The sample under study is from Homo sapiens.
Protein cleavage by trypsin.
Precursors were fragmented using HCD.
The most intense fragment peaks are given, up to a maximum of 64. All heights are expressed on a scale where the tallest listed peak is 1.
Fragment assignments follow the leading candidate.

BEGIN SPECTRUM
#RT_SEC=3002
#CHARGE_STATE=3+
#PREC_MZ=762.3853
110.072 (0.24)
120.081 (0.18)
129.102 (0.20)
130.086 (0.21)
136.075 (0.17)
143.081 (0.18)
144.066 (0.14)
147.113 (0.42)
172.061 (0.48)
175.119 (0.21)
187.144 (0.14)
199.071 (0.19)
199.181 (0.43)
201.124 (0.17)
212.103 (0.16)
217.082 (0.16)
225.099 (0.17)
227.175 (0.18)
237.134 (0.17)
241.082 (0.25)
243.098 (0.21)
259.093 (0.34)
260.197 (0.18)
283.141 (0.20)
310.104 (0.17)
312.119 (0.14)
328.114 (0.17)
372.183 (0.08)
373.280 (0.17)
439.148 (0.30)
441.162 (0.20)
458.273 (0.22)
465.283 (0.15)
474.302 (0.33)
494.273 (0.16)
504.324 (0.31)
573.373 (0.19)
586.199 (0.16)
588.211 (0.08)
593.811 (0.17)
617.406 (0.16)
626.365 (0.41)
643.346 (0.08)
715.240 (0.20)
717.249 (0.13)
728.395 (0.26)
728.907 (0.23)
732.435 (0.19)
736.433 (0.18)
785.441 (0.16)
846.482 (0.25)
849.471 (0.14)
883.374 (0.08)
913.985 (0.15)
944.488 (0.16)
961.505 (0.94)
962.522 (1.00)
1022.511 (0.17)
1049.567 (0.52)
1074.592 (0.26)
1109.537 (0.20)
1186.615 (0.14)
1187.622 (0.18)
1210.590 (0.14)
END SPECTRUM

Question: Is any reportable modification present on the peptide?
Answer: Yes. What should be reported: acetylation on the N-terminus.

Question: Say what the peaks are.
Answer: 175.119 [y1 +R] | 474.302 [y4 +SLV] | 573.373 [y5 +V] | 736.433 [y6 +Y] | 962.522 [y8 +PE] | 1049.567 [y9 +S] | 1186.615 [y10 +H] | 593.811 [y10^2+] | 643.346 [y11^2+ +V] | 728.395 [y13^2+ +GL] | 849.471 [y15^2+ +EL] | 913.985 [y16^2+ +E] | 172.061 [b1 +[Acetyl]-E] | 243.098 [b2 +A] | 588.211 [b5 +SEE] | 717.249 [b6 +E] | 312.119 [b3-H2O] | 441.162 [b4-H2O] | 144.066 [a1] | 110.072 [Imm-H] | 136.075 [Imm-Y] | 1187.622 [y10 iso1]

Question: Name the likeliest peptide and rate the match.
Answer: {"[Acetyl]-EASEEELGLVHSPEYVSLVR": "99%"}

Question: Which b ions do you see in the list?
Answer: b1, b2, b5 and b6.

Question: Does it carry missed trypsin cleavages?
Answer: None.

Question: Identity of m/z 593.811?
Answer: Ion: y10^2+. m/z: 593.811. Corresponds to the last 10 residues (HSPEYVSLVR), charge 2+.